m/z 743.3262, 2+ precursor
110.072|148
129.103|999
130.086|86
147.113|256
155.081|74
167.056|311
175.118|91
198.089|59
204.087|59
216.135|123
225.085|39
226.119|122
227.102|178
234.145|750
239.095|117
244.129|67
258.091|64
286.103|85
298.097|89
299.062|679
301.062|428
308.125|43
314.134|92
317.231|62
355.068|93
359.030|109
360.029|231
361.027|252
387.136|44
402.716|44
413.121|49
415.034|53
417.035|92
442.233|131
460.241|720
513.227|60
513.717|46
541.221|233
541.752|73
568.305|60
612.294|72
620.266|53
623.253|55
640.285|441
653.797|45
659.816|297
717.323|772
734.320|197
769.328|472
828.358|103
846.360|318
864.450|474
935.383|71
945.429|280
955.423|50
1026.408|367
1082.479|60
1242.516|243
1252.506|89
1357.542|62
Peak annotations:
- 147.113: y1 +K
- 234.145: y2 +S
- 460.241: y4 +PE
- 620.266: y5 +C[+57.0215]
- 717.323: y6 +P
- 846.360: y7 +E
- 945.429: y8 +V
- 1082.479: y9 +H
- 541.752: y9++
- 1242.516: y10 +C[+57.0215]
- 1357.542: y11 +D
- 244.129: b2 +KD
- 541.221: b4 +C[+57.0215]H
- 640.285: b5 +V
- 769.328: b6 +E
- 1026.408: b8 +PC[+57.0215]
- 513.717: b8++
- 1252.506: b10 +PE
- 129.103: y1-H2O
- 130.086: y1-NH3
- 442.233: y4-H2O
- 828.358: y7-H2O
- 226.119: b2-H2O
- 227.102: b2-NH3
- 387.136: b3-NH3
- 623.253: b5-NH3
- 216.135: a2
- 612.294: a5
- 734.320: precursor-H2O++
- 258.091: internal PC[+57.0215]
- 298.097: internal C[+57.0215]H
- 314.134: internal PES
- 413.121: internal DC[+57.0215]H
- 110.072: imm(H)
Leading candidate: KDC[+57.0215]HVEPC[+57.0215]PESK [99%]
Elemental formula: C60H96N18O22S2
Theoretical neutral mass: 1484.6388 Da
Protein: ERO1-like protein beta (Ero1b, Q8R2E9)
Species: Mus musculus
Precursor neutral mass: 1484.638 Da
Order taken from the database: P9-E10

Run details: In terms of species, the sample is from Mus musculus. Recorded for this sample: strain: NOD; material: pancreatic islets. The digestion used trypsin. Acquired on timsTOF. The software merged each recognised isotope cluster into one peak at charge 1.